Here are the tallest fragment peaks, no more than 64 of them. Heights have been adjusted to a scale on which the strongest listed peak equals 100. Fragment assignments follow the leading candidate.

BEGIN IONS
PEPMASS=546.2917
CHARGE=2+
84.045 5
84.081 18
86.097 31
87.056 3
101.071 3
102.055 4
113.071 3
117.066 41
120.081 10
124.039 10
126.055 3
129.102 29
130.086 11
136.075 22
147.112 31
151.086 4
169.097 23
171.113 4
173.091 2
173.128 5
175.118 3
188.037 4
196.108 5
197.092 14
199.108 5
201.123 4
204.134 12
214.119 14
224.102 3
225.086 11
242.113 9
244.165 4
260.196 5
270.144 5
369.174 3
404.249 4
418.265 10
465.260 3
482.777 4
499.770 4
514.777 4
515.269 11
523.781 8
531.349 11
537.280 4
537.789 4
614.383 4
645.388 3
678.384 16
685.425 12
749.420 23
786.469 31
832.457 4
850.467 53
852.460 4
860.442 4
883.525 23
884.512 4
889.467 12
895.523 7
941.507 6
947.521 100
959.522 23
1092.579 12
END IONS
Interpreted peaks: y1 +K (147.112) | y2 +I (260.196) | y4 +GT (418.265) | y5 +L (531.349) | y6 +M(ox) (678.384) | y7 +A (749.420) | y8 +T (850.467) | y9 +P (947.521) | b2 +(cam)-SP (242.113) | y1-H2O (129.102) | y1-NH3 (130.086) | y6-CH4SO (614.383) | y7-CH4SO (685.425) | y8-CH4SO (786.469) | y8-H2O (832.457) | y9-CH4SO (883.525) | y9-H2O²⁺ (465.260) | b2-H2O (224.102) | a1 (117.066) | a2 (214.119) | precursor-H2O²⁺ (537.280) | int(LG) (171.113) | int(TA) (173.091) | int(PT) (199.108) | int(PTA) (270.144) | imm. K-NH3 (84.081) | imm. L/I (86.097)
Peptide call: (cam)-SPTAM(ox)LGTIK
Assignment confidence: medium, 80%
Observed mass: 1090.569 Da

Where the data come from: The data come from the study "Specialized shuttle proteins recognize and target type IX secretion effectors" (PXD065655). The sample derives from Flavobacterium johnsoniae. Sample details: strain: CJ1827 (streptomycin-resistant derivative of ATCC 17061); material: cell lysate; medium: Casitone Yeast Extract (CYE); extract: anti-GFP co-immunoprecipitation after DSSO cross-linking. Proteolysis: trypsin. The measurements were made on Q Exactive Plus. The software merged each recognised isotope cluster into one peak at charge 1.